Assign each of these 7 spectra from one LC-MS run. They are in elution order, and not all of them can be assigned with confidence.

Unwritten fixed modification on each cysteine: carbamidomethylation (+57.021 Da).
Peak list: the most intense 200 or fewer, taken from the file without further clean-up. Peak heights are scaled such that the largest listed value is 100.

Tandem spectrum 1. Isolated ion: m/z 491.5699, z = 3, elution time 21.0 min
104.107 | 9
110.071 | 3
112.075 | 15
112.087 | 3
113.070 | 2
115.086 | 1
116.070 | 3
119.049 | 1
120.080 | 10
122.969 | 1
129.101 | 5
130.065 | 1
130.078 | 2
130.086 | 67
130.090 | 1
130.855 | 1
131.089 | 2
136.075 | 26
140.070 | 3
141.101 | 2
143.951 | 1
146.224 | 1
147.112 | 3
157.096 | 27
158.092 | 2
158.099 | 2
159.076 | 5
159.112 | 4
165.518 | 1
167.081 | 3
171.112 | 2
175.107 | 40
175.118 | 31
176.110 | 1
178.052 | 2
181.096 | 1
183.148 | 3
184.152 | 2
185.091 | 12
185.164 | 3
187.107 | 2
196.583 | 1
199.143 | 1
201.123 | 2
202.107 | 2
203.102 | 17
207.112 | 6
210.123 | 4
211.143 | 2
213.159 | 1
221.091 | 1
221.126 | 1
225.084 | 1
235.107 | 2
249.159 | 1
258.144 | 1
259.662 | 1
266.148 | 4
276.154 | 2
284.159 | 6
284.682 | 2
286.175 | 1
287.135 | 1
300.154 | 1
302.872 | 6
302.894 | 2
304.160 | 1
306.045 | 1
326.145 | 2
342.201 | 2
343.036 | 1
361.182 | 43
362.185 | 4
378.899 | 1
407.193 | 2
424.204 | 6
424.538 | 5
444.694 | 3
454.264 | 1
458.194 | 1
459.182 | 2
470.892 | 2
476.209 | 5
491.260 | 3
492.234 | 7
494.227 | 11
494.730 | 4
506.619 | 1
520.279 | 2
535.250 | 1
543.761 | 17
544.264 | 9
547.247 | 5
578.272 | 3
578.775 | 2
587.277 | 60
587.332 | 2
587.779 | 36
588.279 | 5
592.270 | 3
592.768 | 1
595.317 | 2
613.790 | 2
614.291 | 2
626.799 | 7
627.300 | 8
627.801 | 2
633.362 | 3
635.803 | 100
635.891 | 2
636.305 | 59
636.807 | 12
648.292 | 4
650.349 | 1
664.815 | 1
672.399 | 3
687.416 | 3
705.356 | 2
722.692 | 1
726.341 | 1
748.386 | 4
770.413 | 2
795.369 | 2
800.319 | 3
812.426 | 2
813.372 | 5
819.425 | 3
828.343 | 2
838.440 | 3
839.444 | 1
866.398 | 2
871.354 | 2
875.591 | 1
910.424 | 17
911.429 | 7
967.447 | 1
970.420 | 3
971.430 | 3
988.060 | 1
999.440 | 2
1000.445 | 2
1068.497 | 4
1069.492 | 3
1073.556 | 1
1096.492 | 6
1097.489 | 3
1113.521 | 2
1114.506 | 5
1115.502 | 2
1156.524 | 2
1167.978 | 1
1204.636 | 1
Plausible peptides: no reliable match

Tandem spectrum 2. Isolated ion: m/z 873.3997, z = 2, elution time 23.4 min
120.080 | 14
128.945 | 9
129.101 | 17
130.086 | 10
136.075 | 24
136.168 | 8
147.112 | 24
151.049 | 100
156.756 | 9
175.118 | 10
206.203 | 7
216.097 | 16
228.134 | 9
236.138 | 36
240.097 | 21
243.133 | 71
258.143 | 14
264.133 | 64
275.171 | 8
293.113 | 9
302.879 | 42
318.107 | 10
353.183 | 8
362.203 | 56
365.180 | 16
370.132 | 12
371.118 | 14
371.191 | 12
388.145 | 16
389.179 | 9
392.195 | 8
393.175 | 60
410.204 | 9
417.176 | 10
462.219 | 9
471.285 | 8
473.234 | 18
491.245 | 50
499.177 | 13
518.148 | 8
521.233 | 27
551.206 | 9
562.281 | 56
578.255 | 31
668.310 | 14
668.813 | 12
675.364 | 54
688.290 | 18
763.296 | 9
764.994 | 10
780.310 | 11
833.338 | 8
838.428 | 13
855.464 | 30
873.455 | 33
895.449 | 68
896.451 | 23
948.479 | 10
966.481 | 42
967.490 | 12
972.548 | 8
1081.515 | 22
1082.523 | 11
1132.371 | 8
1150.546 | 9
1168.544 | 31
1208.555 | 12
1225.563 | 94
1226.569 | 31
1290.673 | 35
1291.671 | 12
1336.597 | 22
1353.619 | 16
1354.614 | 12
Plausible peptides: no reliable match

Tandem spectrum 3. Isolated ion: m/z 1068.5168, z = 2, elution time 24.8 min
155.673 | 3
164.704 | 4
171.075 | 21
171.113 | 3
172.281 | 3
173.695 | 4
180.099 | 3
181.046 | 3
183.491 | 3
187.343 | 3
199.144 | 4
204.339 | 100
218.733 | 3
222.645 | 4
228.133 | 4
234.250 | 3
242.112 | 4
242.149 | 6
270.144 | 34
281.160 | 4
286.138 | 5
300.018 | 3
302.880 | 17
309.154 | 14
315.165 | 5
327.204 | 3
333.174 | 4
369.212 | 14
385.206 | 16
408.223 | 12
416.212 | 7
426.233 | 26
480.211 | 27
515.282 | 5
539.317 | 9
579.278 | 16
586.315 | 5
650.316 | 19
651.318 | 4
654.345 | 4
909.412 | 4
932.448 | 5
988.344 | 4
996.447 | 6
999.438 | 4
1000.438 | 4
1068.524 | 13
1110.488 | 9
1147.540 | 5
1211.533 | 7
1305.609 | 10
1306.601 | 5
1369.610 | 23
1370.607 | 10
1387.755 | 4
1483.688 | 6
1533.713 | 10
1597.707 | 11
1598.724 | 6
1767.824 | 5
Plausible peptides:
  [Acetyl]-GAVVGIDLGTTNSCVAVM[Oxidation]EGK: 85%
Modifications: acetylation on the N-terminus and oxidation on M18 | Error: -2.3 ppm
Annotation:
  333.174 y3+
  480.211 y4+
  579.278 y5+
  650.316 y6+
  909.412 y8+
  996.447 y9+
  1110.488 y10+
  1211.533 y11+
  1369.610 y13+
  1597.707 y15+
  1767.824 y17+
  171.075 b2+
  270.144 b3+
  369.212 b4+
  426.233 b5+
  539.317 b6+
  654.345 b7+
  315.165 y3-H2O+
  416.212 y4-CH4SO+
  515.282 y5-CH4SO+
  586.315 y6-CH4SO+
  932.448 y9-CH4SO+
  1147.540 y11-CH4SO+
  1305.609 y13-CH4SO+
  1533.713 y15-CH4SO+
  408.223 b5-H2O+
  242.149 a3+
  171.113 int. AV
  199.144 int. VV
  286.138 int. GID
  327.204 int. AVVG
  385.206 int. VGID
  651.318 y6+ isotope
  1306.601 y13-CH4SO+ isotope
  1370.607 y13+ isotope

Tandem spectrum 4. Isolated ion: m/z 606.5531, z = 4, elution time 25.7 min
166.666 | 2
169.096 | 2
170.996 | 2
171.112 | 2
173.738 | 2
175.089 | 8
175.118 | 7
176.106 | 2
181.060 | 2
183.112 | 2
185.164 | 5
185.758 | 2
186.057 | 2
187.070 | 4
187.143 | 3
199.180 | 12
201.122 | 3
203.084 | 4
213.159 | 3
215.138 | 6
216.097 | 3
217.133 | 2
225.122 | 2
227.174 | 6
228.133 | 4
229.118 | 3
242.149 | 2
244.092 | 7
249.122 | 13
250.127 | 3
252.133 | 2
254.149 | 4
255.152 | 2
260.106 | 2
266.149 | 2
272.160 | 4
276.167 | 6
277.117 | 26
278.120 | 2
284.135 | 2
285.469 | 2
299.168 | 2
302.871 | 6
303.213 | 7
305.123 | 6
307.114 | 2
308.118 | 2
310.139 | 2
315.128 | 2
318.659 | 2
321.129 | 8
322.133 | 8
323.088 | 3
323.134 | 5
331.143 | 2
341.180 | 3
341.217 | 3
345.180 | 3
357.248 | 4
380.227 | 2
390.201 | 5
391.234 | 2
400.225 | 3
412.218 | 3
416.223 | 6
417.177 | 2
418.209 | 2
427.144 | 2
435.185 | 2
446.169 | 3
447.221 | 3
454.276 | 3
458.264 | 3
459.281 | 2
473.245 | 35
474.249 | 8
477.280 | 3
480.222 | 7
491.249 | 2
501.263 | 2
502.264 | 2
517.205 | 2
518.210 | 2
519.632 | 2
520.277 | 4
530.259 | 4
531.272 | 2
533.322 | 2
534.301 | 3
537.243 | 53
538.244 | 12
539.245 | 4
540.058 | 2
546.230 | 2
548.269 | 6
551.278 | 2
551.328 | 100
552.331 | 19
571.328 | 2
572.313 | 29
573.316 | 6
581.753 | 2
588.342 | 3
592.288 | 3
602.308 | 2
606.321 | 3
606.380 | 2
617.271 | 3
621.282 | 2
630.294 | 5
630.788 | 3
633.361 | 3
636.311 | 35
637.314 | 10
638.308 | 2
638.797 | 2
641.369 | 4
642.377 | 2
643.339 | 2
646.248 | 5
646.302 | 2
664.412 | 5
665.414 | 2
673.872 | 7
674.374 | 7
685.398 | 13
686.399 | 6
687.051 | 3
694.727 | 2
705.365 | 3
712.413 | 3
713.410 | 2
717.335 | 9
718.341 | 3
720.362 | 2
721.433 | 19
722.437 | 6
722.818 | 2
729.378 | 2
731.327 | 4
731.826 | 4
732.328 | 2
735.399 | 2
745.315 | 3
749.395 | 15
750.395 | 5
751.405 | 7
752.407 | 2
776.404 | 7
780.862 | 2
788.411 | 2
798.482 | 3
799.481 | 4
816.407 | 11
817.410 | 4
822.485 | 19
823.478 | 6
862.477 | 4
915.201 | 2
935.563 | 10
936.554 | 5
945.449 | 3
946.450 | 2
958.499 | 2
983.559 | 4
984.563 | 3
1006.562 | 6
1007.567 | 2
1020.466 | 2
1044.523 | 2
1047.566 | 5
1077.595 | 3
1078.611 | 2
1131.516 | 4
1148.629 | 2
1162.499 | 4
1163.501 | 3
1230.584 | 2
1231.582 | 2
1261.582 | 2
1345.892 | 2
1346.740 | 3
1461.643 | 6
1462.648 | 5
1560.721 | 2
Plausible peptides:
  AMQDAEVSKSDIGEVILVGGM[Oxidation]TR via the M+1 peak: 99%
Modifications: oxidation on M21
Annotation:
  175.118 y1+
  276.167 y2+
  480.222 y4+
  537.243 y5+
  636.311 y6+
  318.659 y6++
  749.395 y7+
  862.477 y8+
  203.084 b2+
  331.143 b3+
  446.169 b4+
  517.205 b5+
  646.248 b6+
  745.315 b7+
  1162.499 b11+
  581.753 b11++
  1461.643 b14+
  731.327 b14++
  1560.721 b15+
  780.862 b15++
  416.223 y4-CH4SO+
  473.245 y5-CH4SO+
  572.313 y6-CH4SO+
  685.398 y7-CH4SO+
  798.482 y8-CH4SO+
  722.818 b14-NH3++
  175.089 a2+
  315.128 int. QDA
  474.249 y5-CH4SO+ isotope
  518.210 b5+ isotope
  538.244 y5+ isotope
  539.245 y5+ 2nd isotope
  573.316 y6-CH4SO+ isotope
  637.314 y6+ isotope
  686.399 y7-CH4SO+ isotope
  731.826 b14++ isotope
  732.328 b14++ 2nd isotope
  750.395 y7+ isotope
  799.481 y8-CH4SO+ isotope
  1163.501 b11+ isotope
  1462.648 b14+ isotope

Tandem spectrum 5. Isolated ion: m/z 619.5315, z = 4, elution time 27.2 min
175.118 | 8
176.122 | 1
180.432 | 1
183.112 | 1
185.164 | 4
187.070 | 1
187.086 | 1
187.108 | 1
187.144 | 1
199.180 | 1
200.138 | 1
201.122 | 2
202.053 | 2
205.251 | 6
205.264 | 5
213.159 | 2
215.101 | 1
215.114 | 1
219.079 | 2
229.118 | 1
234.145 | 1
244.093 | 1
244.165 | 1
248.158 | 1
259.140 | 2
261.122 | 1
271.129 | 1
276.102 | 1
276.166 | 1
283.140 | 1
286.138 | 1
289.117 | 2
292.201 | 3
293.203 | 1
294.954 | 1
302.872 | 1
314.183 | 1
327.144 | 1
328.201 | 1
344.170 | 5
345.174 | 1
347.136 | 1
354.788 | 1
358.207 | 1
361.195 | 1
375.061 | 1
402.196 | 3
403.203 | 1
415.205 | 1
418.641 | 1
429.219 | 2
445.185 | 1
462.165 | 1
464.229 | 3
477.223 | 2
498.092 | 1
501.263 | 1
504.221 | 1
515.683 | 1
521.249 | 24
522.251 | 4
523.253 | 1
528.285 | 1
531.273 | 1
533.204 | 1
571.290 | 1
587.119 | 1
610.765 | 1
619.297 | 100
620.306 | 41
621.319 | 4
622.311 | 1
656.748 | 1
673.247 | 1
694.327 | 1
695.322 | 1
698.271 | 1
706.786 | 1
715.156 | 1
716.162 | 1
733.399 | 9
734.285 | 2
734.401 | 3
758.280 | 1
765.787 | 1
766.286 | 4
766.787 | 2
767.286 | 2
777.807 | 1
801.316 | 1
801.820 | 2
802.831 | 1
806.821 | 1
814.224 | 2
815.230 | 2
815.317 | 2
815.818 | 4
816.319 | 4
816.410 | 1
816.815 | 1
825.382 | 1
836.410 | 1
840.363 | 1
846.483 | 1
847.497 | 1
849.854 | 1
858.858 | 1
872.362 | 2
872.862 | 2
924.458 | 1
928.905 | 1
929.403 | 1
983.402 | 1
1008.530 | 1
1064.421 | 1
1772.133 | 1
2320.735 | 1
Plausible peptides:
  AM[Oxidation]QDAEVSKSDIGEVILVGGMTR, carrying an iron(III) ion in place of three protons (+52.911 Da) at an undetermined site: 90%
Annotation:
  175.118 y1+
  276.166 y2+
  464.229 y4+
  521.249 y5+
  733.399 y7+
  846.483 y8+
  219.079 b2+
  347.136 b3+
  462.165 b4+
  533.204 b5+
  715.156 b6+
  814.224 b7+
  765.787 b14++
  815.317 b15++
  259.140 y2-NH3+
  504.221 y5-NH3+
  283.140 b3-CH4SO+
  286.138 int. DIG
  176.122 y1+ isotope
  522.251 y5+ isotope
  523.253 y5+ 2nd isotope
  734.401 y7+ isotope
  815.230 b7+ isotope

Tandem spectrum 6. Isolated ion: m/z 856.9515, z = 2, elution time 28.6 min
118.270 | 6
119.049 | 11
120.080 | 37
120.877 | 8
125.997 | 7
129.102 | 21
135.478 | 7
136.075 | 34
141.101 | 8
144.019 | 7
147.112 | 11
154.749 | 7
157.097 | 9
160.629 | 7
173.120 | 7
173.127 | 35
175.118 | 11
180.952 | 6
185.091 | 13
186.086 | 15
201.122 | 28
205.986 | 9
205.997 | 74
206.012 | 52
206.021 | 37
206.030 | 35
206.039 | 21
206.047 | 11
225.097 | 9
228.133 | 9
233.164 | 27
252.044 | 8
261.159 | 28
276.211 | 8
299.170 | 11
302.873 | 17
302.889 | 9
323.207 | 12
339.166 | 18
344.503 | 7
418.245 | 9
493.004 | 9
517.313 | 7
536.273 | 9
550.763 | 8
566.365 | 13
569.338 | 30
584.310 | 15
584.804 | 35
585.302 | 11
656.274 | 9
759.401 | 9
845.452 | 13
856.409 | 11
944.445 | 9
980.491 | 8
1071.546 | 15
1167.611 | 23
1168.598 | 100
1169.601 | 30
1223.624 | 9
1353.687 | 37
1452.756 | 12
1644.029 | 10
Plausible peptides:
  LFVGGAPPEFQ[Deamidated]PSPLR: 90%
Modifications: deamidation on Q11 | Error: -2.9 ppm
Annotation:
  175.118 y1+
  569.338 y5+
  845.452 y7+
  1071.546 y9+
  536.273 y9++
  1168.598 y10+
  584.804 y10++
  1353.687 y13+
  1452.756 y14+
  261.159 b2+
  1223.624 b12-H2O+
  233.164 a2+
  186.086 int. GGA
  120.080 immonium F
  585.302 y10++ isotope
  1169.601 y10+ isotope

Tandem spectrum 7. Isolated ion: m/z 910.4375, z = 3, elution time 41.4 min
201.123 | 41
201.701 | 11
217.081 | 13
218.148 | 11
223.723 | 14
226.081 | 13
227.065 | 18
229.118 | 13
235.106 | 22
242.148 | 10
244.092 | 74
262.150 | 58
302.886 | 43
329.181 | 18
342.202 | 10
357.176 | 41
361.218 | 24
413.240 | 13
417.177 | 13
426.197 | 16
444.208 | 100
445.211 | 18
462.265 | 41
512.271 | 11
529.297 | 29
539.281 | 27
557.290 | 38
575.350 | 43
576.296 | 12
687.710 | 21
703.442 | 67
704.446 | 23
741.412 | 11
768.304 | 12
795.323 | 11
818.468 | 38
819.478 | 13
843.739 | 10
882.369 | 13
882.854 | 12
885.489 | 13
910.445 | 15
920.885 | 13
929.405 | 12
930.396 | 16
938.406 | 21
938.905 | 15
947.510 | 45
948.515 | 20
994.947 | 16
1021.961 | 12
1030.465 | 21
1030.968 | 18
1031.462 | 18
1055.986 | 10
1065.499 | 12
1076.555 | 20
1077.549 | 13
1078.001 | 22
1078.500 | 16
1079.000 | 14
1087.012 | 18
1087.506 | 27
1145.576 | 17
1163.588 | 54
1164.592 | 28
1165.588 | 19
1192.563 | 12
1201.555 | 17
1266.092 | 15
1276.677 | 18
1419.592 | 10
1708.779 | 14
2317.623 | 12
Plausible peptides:
  SLQDIIAILGM[Oxidation]DELSEEDKLTVSR with a calcium ion in place of two protons (+37.947 Da) (unlocalised): 90%
Annotation:
  262.150 y2+
  361.218 y3+
  462.265 y4+
  575.350 y5+
  703.442 y6+
  818.468 y7+
  947.510 y8+
  1076.555 y9+
  1163.588 y10+
  1276.677 y11+
  938.406 y16++
  994.947 y17++
  1030.465 y18++
  1087.012 y19++
  843.739 y22+++
  201.123 b2+
  329.181 b3+
  444.208 b4+
  557.290 b5+
  741.412 b7+
  1078.001 b19++
  1145.576 y10-H2O+
  929.405 y16-H2O++
  1021.961 y18-NH3++
  1192.563 y21-NH3++
  426.197 b4-H2O+
  539.281 b5-H2O+
  529.297 a5+
  910.445 prec+++
  217.081 int. SE
  229.118 int. DI
  242.148 int. LQ
  244.092 int. QD
  342.202 int. DII
  357.176 int. LQD
  413.240 int. DIIA
  445.211 b4+ isotope
  704.446 y6+ isotope
  819.478 y7+ isotope
  938.905 y16++ isotope
  948.515 y8+ isotope
  1030.968 y18++ isotope
  1031.462 y18++ 2nd isotope
  1077.549 y9+ isotope
  1078.500 b19++ isotope
  1079.000 b19++ 2nd isotope
  1087.506 y19++ isotope
  1164.592 y10+ isotope
  1165.588 y10+ 2nd isotope

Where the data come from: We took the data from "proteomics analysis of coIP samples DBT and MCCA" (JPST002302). The sample is from Mus musculus. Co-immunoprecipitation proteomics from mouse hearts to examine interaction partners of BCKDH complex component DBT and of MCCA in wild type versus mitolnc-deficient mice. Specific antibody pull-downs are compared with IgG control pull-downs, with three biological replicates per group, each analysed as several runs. Digestion protease: trypsin. Setup: Q Exactive, HCD.